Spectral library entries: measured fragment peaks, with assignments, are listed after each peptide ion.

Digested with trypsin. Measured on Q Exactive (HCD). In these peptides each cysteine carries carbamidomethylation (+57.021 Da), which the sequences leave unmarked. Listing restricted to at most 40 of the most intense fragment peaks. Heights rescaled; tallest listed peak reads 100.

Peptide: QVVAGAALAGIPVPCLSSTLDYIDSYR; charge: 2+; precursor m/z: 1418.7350
mass=1885.905;height=100 <y16>
mass=1689.780;height=31 <y14>
mass=838.478;height=27 <b10>
mass=2057.006;height=27
mass=2056.023;height=19 <y18>
mass=710.419;height=17 <b8>
mass=816.388;height=16 <y6>
mass=2128.046;height=16 <y19 iso1>
mass=951.563;height=16 <b11>
mass=597.334;height=15 <b7>
mass=781.456;height=15 <b9>
mass=425.214;height=14 <y3>
mass=580.308;height=14 <b7-NH3>
mass=2127.058;height=11 <y19>
mass=509.269;height=8 <b6-NH3>
mass=611.351;height=7
mass=693.396;height=7 <b8-NH3>
mass=1994.987;height=7
mass=1410.222;height=7 <p-NH3++>
mass=2241.132;height=7
mass=821.456;height=6 <b10-NH3>
mass=526.294;height=6 <b6>
mass=1923.944;height=6
mass=209.661;height=6
mass=682.401;height=6
mass=764.434;height=6 <b9-NH3>
mass=852.495;height=5
mass=455.258;height=5 <b5>
mass=540.240;height=5 <y4>
mass=209.549;height=5
mass=1319.615;height=5 <y11>
mass=554.330;height=5
mass=512.281;height=5
mass=384.223;height=5
mass=767.442;height=5
mass=625.375;height=4
mass=327.203;height=4 <b3>
mass=438.228;height=4
mass=582.367;height=4
mass=1998.994;height=4 <y17>
Probability correct: 99%

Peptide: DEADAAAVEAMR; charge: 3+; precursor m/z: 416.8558
mass=506.239;height=100 <y4>
mass=175.119;height=68 <y1>
mass=377.196;height=54 <y3>
mass=409.191;height=49
mass=204.134;height=46
mass=605.306;height=34 <y5>
mass=181.097;height=29
mass=201.123;height=28
mass=120.081;height=27
mass=230.113;height=27
mass=129.102;height=27
mass=213.087;height=26
mass=102.055;height=25 <imm. E>
mass=258.108;height=24 <ADA internal>
mass=373.199;height=22
mass=245.077;height=22 <b2>
mass=217.082;height=21 <a2>
mass=676.346;height=19 <y6>
mass=147.112;height=17
mass=136.075;height=16
mass=317.219;height=16
mass=104.053;height=15 <imm. M>
mass=187.073;height=15 <AD internal>
mass=573.213;height=15 <b6>
mass=96.770;height=14
mass=316.113;height=13 <b3>
mass=145.061;height=13
mass=488.228;height=13 <y4-H2O>
mass=431.307;height=12
mass=502.181;height=12 <b5>
mass=143.118;height=11
mass=431.140;height=11 <b4>
mass=284.124;height=11
mass=306.159;height=11 <y2>
mass=158.092;height=10 <y1-NH3>
mass=289.132;height=10 <y2-NH3>
mass=329.146;height=10 <ADAA internal>
mass=173.129;height=10
mass=659.430;height=9
mass=110.072;height=9
Probability correct: 99%

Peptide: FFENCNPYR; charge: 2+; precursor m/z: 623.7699
mass=120.081;height=100 <imm. F>
mass=952.392;height=56 <y7>
mass=267.149;height=56 <a2>
mass=823.350;height=30 <y6>
mass=435.235;height=21 <y3>
mass=295.144;height=17 <b2>
mass=709.307;height=12 <y5>
mass=549.278;height=10 <y4>
mass=1099.460;height=10 <y8>
mass=175.119;height=8 <y1>
mass=935.372;height=7 <y7-NH3>
mass=934.380;height=6 <y7-H2O>
mass=277.118;height=6 <FE internal>
mass=249.122;height=5 <FE-CO internal>
mass=418.209;height=4 <y3-NH3>
mass=963.361;height=3
mass=105.822;height=3
mass=96.776;height=2
mass=275.079;height=2 <NC internal>
mass=424.186;height=2 <b3>
mass=338.182;height=2 <y2>
mass=806.317;height=2 <y6-NH3>
mass=532.245;height=2 <y4-NH3>
mass=538.229;height=2 <b4>
mass=103.055;height=2
mass=244.092;height=2 <EN internal>
mass=226.082;height=1 <EN-H2O internal>
mass=91.484;height=1
mass=964.352;height=1
mass=102.055;height=1 <imm. E>
mass=391.160;height=1 <FEN internal>
mass=550.733;height=1
mass=1082.420;height=1
mass=301.186;height=1
mass=1004.541;height=1
mass=96.770;height=1
Probability correct: 99%

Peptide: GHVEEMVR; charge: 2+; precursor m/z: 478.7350
mass=195.087;height=100 <b2>
mass=762.379;height=62 <y6>
mass=663.311;height=42 <y5>
mass=167.092;height=29 <a2>
mass=178.061;height=23
mass=461.215;height=22
mass=86.097;height=17
mass=294.156;height=16 <b3>
mass=717.352;height=16
mass=175.119;height=15 <y1>
mass=450.222;height=13 <y7++>
mass=458.271;height=13
mass=534.271;height=12 <y4>
mass=110.072;height=10 <imm. H>
mass=540.313;height=8
mass=131.118;height=7
mass=405.227;height=7 <y3>
mass=245.112;height=6
mass=242.151;height=6
mass=70.066;height=5
mass=122.071;height=5
mass=72.081;height=5 <imm. V>
mass=150.066;height=5
mass=286.102;height=4
mass=96.772;height=4
mass=276.144;height=3 <b3-H2O>
mass=423.198;height=3 <b4>
mass=84.709;height=3
mass=645.297;height=3 <y5-H2O>
mass=209.139;height=2 <HV-CO internal>
mass=147.076;height=2
mass=414.204;height=2
mass=129.102;height=2
mass=73.701;height=2
mass=102.055;height=2 <imm. E>
mass=237.134;height=2 <HV internal>
mass=225.123;height=2
mass=257.161;height=2 <y2-NH3>
mass=304.114;height=2
mass=158.092;height=1 <y1-NH3>
Probability correct: 99%